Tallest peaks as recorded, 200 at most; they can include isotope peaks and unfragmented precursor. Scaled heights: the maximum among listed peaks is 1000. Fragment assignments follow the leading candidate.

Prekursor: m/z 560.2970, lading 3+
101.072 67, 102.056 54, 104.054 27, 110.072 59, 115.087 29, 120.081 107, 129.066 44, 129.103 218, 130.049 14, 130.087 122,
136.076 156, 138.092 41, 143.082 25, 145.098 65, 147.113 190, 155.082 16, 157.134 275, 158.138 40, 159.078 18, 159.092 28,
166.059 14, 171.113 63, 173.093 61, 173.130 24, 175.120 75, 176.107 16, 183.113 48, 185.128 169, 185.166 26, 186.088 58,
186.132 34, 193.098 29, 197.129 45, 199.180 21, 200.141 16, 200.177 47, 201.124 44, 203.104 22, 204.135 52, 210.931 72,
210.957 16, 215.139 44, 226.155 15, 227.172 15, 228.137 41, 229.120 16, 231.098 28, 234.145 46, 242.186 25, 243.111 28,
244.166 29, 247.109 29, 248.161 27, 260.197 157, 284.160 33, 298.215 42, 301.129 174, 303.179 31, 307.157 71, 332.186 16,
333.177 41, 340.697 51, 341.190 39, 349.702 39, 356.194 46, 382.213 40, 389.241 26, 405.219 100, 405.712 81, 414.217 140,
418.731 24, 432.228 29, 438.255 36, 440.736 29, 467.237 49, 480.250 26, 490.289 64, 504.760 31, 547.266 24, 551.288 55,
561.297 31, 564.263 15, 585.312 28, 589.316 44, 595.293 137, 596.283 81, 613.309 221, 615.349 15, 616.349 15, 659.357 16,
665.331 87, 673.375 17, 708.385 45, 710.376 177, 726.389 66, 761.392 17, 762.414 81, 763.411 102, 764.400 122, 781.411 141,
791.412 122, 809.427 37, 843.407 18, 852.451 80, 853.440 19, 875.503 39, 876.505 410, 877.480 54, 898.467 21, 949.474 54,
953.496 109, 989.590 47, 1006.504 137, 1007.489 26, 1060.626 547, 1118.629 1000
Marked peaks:
147.11  y1+ +K
260.20  y2+ +L
389.24  y3+ +E
490.29  y4+ +T
710.38  y6+ +GY
781.41  y7+ +A
852.45  y8+ +A
953.50  y9+ +T
613.31  b5+
307.16  b5++
726.39  b6+ +I
898.47  b8+ +TA
129.10  y1-H2O+
130.09  y1-NH3+
242.19  y2-H2O+
589.32  y11-H2O++
467.24  b4-NH3+
596.28  b5-NH3+
708.39  b6-H2O+
809.43  b7-H2O+
405.22  b7-H2O++
405.71  b7-NH3++
440.74  b8-H2O++
504.76  b10-H2O++
101.07  a1+
585.31  a5+
102.06  imm(E)
136.08  imm(Y)
Best candidate: QARQEITAAGYTELK, 99%
Modifications: none
Formula: C72H119N21O25
Calculated mass: 1677.8686 Da
Mass error: +0.3 ppm
Species: Bacillus subtilis
Precursor neutral mass: 1677.869 Da
Order taken from the database: Q1-E5, G10-Y11

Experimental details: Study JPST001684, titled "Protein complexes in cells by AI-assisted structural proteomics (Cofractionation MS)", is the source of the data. The sample comes from Bacillus subtilis subsp. subtilis str. 168. Sample conditions: strain: 168. The digestion used trypsin. Data were collected on Q Exactive.